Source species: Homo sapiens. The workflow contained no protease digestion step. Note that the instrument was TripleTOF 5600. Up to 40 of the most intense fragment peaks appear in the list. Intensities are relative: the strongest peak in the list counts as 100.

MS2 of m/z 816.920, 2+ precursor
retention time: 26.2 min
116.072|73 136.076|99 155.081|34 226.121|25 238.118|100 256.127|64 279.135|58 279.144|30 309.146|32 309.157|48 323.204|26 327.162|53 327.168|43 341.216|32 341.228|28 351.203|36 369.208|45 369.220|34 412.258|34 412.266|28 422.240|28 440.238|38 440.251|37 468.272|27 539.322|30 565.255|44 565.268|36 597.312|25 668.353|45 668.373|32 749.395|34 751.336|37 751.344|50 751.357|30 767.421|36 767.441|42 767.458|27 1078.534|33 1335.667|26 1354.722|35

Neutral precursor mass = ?
In daltons, 1631.825, from (m/z − 1.00728) × 2.

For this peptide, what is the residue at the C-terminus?
That is proline (P).

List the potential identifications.
APGTIVEVWKDSAYP
Match confidence: almost certain

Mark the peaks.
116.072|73 [y1] 136.076|99 [immonium Y] 155.081|34 [?] 226.121|25 [b3] 238.118|100 [int. PGT-18] 256.127|64 [int. PGT] 279.135|58 [y2] 279.144|30 [?] 309.146|32 [?] 309.157|48 [b4-18] 323.204|26 [?] 327.162|53 [?] 327.168|43 [b4] 341.216|32 [?] 341.228|28 [?] 351.203|36 [?] 369.208|45 [?] 369.220|34 [int. PGTI] 412.258|34 [a5] 412.266|28 [?] 422.240|28 [b5-18] 440.238|38 [?] 440.251|37 [b5] 468.272|27 [?] 539.322|30 [b6] 565.255|44 [?] 565.268|36 [?] 597.312|25 [y10(2+)] 668.353|45 [b7] 668.373|32 [?] 749.395|34 [?] 751.336|37 [?] 751.344|50 [?] 751.357|30 [?] 767.421|36 [b8] 767.441|42 [?] 767.458|27 [?] 1078.534|33 [?] 1335.667|26 [?] 1354.722|35 [b13]

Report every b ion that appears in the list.
b3, b4, b5, b6, b7, b8 and b13.

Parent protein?
Beta-hexosaminidase subunit beta (HEXB, P07686), residues 416 to 430.

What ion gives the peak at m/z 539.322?
The signal at m/z 539.322 is annotated b6: the first 6 residues (APGTIV), charge 1+.